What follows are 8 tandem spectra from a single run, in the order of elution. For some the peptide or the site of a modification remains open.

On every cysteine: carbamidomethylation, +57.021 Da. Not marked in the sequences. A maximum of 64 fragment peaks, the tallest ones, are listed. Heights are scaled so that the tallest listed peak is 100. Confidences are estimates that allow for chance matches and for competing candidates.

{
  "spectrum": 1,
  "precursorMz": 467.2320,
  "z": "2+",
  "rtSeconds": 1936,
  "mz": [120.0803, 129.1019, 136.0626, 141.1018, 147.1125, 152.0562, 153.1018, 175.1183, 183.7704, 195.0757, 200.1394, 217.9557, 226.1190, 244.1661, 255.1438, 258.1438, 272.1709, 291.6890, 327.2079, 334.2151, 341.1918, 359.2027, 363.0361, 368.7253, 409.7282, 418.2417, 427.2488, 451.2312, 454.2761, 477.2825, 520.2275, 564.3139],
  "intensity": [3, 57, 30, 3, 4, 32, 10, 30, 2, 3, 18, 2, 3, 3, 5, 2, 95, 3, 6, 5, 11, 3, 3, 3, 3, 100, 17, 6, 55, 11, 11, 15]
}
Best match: no peptide assigned

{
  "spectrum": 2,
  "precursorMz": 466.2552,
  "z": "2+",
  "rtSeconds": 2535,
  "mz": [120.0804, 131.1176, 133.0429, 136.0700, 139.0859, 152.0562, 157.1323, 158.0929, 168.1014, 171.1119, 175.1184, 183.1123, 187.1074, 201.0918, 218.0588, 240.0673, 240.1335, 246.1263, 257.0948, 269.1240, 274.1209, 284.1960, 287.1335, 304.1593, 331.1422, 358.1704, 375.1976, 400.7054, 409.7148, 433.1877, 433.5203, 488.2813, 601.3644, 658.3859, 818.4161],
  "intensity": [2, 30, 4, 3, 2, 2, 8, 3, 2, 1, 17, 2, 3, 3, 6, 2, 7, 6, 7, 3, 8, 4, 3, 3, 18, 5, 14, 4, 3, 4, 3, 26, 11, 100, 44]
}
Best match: ICLEQLR [0.45] or LCGNRRR [0.05]
Annotation under the best match:
- 175.1184: y1
- 658.3859: y5
- 818.4161: y6
- 409.7148: y6^2
- 274.1209: b2
- 158.0929: y1-17
- 400.7054: y6-18^2
- 246.1263: a2
- 133.0429: imm C(cam)

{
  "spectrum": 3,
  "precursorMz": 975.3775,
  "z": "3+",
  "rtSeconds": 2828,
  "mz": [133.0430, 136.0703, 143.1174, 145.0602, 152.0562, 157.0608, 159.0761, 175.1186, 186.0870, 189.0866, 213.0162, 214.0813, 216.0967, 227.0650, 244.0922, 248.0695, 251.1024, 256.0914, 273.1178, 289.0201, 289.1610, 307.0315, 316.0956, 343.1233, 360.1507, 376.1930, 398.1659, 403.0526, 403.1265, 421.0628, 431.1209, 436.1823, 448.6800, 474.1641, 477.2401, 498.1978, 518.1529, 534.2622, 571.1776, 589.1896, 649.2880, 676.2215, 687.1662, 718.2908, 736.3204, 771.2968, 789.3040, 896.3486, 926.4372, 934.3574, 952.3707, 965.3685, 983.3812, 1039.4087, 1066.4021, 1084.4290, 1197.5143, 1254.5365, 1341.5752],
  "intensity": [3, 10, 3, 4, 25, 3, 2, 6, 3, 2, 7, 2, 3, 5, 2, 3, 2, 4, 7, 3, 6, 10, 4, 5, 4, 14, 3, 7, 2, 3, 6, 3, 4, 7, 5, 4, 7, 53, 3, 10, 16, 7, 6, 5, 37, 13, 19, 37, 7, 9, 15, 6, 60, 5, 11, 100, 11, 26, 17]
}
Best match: ASDS[+79.9663]MDSLYSGQSSSSGITSCSDGTSNR [0.80] or AS[+79.9663]DSMDSLYSGQSSSSGITSCSDGTSNR [0.10]
Annotation under the best match:
- 175.1186: y1
- 289.1610: y2
- 376.1930: y3
- 477.2401: y4
- 534.2622: y5
- 649.2880: y6
- 736.3204: y7
- 896.3486: y8
- 448.6800: y8^2
- 983.3812: y9
- 1084.4290: y10
- 1197.5143: y11
- 1254.5365: y12
- 1341.5752: y13
- 159.0761: b2
- 687.1662: b6
- 360.1507: y7-17^2
- 965.3685: y9-18
- 256.0914: b3-18
- 343.1233: b4-98
- 474.1641: b5-98
- 589.1896: b6-98
- 676.2215: b7-98
- 789.3040: b8-98
- 952.3707: b9-98
- 1039.4087: b10-98
- 145.0602: internal SG
- 186.0870: internal GQ
- 189.0866: internal TS
- 216.0967: internal QS
- 248.0695: internal SC
- 251.1024: internal YS
- 273.1178: internal SGQ
- 436.1823: internal YSGQ
- 133.0430: imm C(cam)

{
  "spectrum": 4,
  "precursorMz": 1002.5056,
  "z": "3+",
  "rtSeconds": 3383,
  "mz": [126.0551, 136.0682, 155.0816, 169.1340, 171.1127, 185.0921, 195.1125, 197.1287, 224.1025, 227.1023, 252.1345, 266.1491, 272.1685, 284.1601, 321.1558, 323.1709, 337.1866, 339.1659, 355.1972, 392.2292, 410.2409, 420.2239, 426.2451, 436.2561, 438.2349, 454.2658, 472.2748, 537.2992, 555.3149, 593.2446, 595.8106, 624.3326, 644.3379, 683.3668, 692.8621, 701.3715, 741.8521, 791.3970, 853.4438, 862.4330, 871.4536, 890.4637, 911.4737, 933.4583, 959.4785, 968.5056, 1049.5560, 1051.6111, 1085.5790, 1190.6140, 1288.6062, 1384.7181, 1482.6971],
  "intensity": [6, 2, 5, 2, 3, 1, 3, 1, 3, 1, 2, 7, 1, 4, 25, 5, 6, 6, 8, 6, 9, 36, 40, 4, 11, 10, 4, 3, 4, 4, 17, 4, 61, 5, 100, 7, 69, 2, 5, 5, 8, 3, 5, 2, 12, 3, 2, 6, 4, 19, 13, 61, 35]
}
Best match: unassigned

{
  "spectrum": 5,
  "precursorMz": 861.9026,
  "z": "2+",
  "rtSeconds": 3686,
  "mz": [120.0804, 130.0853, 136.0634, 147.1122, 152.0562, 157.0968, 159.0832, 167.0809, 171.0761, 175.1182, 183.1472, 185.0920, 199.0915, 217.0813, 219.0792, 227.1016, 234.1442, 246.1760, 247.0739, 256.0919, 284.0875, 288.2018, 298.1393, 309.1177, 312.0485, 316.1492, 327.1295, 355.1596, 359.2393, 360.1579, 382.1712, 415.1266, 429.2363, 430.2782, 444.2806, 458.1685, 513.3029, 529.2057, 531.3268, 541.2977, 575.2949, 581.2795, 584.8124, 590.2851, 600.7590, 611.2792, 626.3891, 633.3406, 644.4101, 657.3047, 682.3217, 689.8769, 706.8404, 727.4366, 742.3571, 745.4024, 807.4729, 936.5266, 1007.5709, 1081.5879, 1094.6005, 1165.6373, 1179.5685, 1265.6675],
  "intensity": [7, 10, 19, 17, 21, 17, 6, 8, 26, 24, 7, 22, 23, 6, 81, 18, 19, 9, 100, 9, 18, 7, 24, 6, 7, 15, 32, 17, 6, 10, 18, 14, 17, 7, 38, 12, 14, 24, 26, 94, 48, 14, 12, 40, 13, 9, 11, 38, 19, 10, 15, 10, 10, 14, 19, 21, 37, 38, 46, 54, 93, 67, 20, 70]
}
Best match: DMLPSPEQTLS[+79.9663]PLSK [0.99]
Chemical formula: C71H120N17O28PS
Explained intensity: 49%
Annotation:
- 147.1122: y1
- 234.1442: y2
- 444.2806: y4
- 611.2792: y5
- 1179.5685: y10
- 590.2851: y10^2
- 682.3217: y12^2
- 247.0739: b2
- 360.1579: b3
- 130.0853: y1-17
- 513.3029: y5-98
- 626.3891: y6-98
- 727.4366: y7-98
- 1081.5879: y10-98
- 541.2977: y10-98^2
- 581.2795: y10-18^2
- 584.8124: y11-98^2
- 1265.6675: y12-98
- 633.3406: y12-98^2
- 689.8769: y13-98^2
- 219.0792: a2
- 157.0968: internal PS-28
- 167.0809: internal PS-18
- 185.0920: internal PS
- 227.1016: internal PE
- 355.1596: internal PEQ

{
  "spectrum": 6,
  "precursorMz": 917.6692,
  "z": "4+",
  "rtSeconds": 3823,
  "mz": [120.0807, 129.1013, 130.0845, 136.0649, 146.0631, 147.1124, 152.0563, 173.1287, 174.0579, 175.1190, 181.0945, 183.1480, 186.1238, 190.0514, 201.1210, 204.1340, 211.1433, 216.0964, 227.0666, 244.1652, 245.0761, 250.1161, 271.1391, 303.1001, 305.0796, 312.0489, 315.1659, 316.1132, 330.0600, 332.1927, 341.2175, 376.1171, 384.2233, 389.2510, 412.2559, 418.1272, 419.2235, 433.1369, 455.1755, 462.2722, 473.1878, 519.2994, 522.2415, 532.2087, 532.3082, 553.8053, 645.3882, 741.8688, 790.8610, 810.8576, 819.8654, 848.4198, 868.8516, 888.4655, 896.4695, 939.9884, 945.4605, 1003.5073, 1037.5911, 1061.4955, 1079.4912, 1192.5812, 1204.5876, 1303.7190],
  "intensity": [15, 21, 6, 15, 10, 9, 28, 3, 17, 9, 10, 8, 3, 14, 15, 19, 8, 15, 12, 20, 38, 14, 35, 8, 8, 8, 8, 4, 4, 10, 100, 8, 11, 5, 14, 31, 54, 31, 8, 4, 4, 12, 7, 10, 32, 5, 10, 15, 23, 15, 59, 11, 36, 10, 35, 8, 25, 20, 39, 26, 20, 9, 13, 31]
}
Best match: KFQDLSEGSSIS[+79.9663]QLSFAEDISADEDDQILSQGK [0.40] or KFQDLSEGSSISQLS[+79.9663]FAEDISADEDDQILSQGK [0.30] or KFQDLSEGSSISQLSFAEDIS[+79.9663]ADEDDQILSQGK [0.20]
Annotation under the best match:
- 147.1124: y1
- 204.1340: y2
- 332.1927: y3
- 419.2235: y4
- 532.3082: y5
- 645.3882: y6
- 888.4655: y8
- 1003.5073: y9
- 848.4198: b7
- 1079.4912: b10
- 1192.5812: b11
- 129.1013: y1-18
- 130.0845: y1-17
- 186.1238: y2-18
- 315.1659: y3-17
- 1061.4955: b10-18
- 316.1132: internal AED
- 120.0807: imm F

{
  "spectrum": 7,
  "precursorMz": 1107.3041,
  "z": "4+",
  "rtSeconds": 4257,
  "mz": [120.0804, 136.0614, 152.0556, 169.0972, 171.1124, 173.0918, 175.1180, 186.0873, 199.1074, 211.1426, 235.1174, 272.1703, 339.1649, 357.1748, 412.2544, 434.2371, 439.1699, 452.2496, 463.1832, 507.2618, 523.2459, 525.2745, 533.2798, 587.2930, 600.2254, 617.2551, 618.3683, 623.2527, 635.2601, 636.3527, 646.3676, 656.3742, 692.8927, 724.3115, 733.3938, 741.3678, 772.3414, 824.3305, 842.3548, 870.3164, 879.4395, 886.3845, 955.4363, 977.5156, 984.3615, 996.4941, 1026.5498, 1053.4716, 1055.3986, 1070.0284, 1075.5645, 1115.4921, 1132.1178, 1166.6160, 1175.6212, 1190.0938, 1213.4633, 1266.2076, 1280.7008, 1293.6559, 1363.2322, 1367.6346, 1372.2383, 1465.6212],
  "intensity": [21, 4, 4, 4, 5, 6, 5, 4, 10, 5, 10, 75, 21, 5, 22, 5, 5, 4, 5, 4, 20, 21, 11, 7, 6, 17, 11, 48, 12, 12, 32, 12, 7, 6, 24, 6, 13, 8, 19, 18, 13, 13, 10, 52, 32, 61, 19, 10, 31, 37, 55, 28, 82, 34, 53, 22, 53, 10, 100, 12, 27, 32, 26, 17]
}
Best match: unidentified

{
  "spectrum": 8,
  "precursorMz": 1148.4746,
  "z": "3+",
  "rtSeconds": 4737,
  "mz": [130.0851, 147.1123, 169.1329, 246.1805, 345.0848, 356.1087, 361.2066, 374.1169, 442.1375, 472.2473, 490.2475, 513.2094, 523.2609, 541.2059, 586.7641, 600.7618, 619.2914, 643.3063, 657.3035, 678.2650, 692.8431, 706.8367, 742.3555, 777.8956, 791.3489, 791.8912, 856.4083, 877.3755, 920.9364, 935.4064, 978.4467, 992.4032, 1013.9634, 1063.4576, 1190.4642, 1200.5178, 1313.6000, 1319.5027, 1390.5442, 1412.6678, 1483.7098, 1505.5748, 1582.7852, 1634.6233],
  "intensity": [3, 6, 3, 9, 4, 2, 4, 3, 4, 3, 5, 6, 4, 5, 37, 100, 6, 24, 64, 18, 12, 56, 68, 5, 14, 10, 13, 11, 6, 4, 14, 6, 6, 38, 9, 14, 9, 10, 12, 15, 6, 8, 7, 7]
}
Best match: unassigned

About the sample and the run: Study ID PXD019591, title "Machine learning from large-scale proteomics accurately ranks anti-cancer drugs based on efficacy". The sample was taken from Homo sapiens. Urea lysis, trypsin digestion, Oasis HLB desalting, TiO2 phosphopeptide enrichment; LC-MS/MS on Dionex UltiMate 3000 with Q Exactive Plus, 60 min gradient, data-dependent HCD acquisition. Recorded for this sample: material: cancer cell line. The protease here was trypsin. The instrument in this experiment was Q Exactive Plus.